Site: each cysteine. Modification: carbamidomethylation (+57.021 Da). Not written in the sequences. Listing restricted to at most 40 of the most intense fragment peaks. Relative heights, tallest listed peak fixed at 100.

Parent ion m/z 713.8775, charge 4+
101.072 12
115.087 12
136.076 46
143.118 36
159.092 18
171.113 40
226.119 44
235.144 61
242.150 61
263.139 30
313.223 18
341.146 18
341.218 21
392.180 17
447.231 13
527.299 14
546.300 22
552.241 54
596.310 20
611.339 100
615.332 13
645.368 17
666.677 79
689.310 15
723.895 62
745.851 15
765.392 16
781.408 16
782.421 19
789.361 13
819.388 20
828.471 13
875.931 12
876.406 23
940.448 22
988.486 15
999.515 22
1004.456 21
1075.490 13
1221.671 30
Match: AVAVWGIGTPGGPQDPQPGLTAHVVSAGGR - 0.90
Chemical formula: C126H198N38O38 | Error: +2.8 ppm | Cleavages seen: 13 of 29 | Protein's organism: Homo sapiens | Neutral mass: 2851.481 Da | Order not fixed by the main ion series: A1-V2, G6-T9, P10-G12, P13-Q14, P16-Q17, P18-A22, S26-R30
Fragment annotation:
101.072 12 Q immonium
115.087 12 ?
136.076 46 ?
143.118 36 a2
159.092 18 W immonium
171.113 40 b2
226.119 44 PQ internal
235.144 61 ?
242.150 61 b3
263.139 30 ?
313.223 18 a4
341.146 18 PQD internal
341.218 21 b4
392.180 17 ?
447.231 13 y5
527.299 14 b5
546.300 22 y6
552.241 54 PGGPQD internal
596.310 20 y18^3
611.339 100 y13^2
615.332 13 ?
645.368 17 y7
666.677 79 y21^3
689.310 15 ?
723.895 62 y15^2
745.851 15 ?
765.392 16 ?
781.408 16 y16^2
782.421 19 y8
789.361 13 ?
819.388 20 ?
828.471 13 ?
875.931 12 ?
876.406 23 ?
940.448 22 ?
988.486 15 ?
999.515 22 y21^2
1004.456 21 ?
1075.490 13 ?
1221.671 30 y13
Probably co-isolated: YVELFLNSTAGASGGAYEHR (3+, m/z 714.68): b2 263.139, b3 392.180, y7 789.361, y10 1004.456, y11 1075.490

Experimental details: The sample derives from Homo sapiens. Proteolysis was carried out with trypsin. The data were collected using HCD fragmentation.